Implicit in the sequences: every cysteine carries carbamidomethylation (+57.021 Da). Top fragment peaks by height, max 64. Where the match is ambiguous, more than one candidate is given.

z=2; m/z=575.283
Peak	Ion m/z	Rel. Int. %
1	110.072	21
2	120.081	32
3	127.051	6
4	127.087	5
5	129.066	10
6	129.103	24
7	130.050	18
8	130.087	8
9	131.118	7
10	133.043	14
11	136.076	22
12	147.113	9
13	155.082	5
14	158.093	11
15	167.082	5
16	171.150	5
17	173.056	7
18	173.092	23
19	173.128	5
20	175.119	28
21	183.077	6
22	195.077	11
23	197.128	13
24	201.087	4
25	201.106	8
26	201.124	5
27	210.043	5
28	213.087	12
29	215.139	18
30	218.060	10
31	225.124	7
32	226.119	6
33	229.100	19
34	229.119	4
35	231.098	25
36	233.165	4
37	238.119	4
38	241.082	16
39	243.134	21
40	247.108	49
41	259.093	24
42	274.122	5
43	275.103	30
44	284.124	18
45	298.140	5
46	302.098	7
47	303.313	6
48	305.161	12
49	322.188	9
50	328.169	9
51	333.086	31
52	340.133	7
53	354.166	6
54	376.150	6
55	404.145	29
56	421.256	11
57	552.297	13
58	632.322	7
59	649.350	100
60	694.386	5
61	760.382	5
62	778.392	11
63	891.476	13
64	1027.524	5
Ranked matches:
* EELEPMVFR, 90%
Modified residues: none; Chemical formula: C51H80N12O16S; Calculated monoisotopic mass: 1148.5536 Da; Explained intensity: 37%; Source protein: Prolyl endopeptidase (Prep, Q9QUR6); Species: Mus musculus; Observed mass: 1148.551 Da
Fragment ions:
175.119 y1
322.188 y2
421.256 y3
552.297 y4
649.350 y5
778.392 y6
891.476 y7
259.093 b2
158.093 y1-NH3
305.161 y2-NH3
632.322 y5-NH3
760.382 y6-H2O
241.082 b2-H2O
354.166 b3-H2O
231.098 a2
328.169 PMV internal
120.081 imm. F

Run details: The material is from Mus musculus. Sample conditions: strain: C57BL/6J; material: isolated lung alveolar type 2 cells; genotype: Sftpc I73T knock-in (I73T/CreERT). The protease here was trypsin. For these measurements the instrument was Q Exactive HF and fragmentation was done by HCD.